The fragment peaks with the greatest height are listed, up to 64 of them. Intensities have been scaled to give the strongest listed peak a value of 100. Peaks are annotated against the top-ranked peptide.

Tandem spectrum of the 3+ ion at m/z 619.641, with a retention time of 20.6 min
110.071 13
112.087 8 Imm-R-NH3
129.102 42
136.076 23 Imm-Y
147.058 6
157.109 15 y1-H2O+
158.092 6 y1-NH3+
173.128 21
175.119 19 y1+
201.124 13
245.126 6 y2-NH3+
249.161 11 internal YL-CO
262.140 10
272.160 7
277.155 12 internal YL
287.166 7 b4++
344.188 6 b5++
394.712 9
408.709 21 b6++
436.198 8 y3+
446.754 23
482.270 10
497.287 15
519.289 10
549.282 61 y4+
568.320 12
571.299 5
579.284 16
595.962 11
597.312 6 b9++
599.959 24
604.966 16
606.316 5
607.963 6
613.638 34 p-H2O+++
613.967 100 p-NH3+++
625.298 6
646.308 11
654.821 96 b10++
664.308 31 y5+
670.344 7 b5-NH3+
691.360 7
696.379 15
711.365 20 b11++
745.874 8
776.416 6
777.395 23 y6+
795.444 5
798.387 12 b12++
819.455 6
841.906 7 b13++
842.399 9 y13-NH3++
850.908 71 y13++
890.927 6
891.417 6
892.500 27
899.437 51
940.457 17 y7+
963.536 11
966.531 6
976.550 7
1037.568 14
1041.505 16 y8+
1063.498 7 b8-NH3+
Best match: RPYRNETYLDLC(pam)SR [75%]

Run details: The sample was prepared from Akkermansia muciniphila ATCC BAA-835. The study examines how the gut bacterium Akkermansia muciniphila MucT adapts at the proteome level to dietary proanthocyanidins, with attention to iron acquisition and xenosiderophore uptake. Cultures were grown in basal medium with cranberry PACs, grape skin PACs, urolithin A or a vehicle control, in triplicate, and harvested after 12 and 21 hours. Experimental condition: strain: MucT (ATCC BAA-835); material: cells; medium: basal medium; treatment: vehicle control; time: 12 h. Digestion was done with trypsin. Measured on Orbitrap Exploris 480 (HCD).